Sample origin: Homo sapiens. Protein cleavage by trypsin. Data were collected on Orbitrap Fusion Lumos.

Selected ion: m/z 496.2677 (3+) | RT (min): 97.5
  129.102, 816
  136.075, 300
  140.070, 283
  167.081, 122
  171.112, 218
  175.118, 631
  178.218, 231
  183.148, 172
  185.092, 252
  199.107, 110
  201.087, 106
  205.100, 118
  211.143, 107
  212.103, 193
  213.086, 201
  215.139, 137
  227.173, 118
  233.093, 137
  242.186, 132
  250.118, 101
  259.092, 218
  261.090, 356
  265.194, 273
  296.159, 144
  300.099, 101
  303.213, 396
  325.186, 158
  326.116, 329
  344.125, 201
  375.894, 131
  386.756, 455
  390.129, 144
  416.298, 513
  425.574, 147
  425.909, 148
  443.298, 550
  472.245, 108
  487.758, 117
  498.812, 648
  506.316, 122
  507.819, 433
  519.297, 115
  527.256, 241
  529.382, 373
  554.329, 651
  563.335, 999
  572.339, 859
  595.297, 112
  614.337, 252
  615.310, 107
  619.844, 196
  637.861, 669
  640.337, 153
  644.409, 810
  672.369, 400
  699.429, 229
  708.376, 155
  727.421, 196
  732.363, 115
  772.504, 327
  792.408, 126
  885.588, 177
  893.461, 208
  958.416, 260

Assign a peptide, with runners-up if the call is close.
{"(-17.03)-QTMEELKDLLKR": "confident, 99%"}

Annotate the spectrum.
175.118: y1
185.092: a2
205.100: TM-CO internal
213.086: b2
227.173: LL internal
233.093: TM internal
242.186: LK internal
259.092: EE internal
261.090: ME internal
265.194: y4++
303.213: y2
326.116: b3-H2O
344.125: b3
386.756: y6++
416.298: y3
425.574: y10+++
425.909: y10+++ iso1
443.298: y7++
498.812: y8-H2O++
507.819: y8++
529.382: y4
563.335: y9-H2O++
572.339: y9++
637.861: y10++
644.409: y5
772.504: y6
885.588: y7
958.416: b8